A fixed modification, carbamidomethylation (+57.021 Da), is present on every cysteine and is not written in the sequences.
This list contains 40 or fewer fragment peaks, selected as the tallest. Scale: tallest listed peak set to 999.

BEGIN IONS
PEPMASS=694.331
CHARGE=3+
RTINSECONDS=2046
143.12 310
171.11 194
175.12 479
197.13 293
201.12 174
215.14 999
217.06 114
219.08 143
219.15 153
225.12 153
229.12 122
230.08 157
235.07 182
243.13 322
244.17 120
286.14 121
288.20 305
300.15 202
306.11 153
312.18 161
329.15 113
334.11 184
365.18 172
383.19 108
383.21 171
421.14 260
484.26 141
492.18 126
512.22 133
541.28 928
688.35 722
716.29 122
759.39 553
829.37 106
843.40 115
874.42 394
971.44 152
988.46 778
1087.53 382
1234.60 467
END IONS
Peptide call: ELASM[Oxidation]ADIFVNDAFGTAHR
Match probability: 0.99
Modified residues: oxidation on M5; Calculated mass: 2079.9684 Da; Explained intensity: 81%; Protein's organism: Thermoclostridium stercorarium; Stretches of unproven order: E1-L2, A3-I8
Annotated peaks:
- 215.14: a_2
- 541.28: y_5
- 988.46: y_9
- 688.35: y_6
- 759.39: y_7
- 175.12: y_1
- 1234.60: y_11
- 874.42: y_8
- 1087.53: y_10
- 243.13: b_2
- 421.14: internal SM[Oxidation]AD
- 300.15: internal ADI
- 334.11: internal M[Oxidation]AD
- 235.07: internal SM[Oxidation]
- 201.12: internal DI-CO
- 383.21: y_3
- 312.18: y_2
- 230.08: internal ND
- 225.12: b_2-H2O
- 306.11: internal ASM[Oxidation]
- 971.44: y_9-NH3
- 219.08: internal M[Oxidation]A
- 484.26: y_4
- 716.29: b_7-H2O
- 229.12: internal DI
- 217.06: internal SM[Oxidation]-H2O
- 329.15: internal VND
- 383.19: b_4-H2O
- 829.37: b_8-H2O

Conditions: The sample: organism: SEM1b microbial consortium (Ruminiclostridium thermocellum, Coprothermobacter proteolyticus, Methanothermobacter thermautotrophicus and others); material: cells from culture; medium: spruce cellulose medium; time: 13 h. The digestion used trypsin. Fragmentation was carried out by HCD, with Q Exactive as the instrument.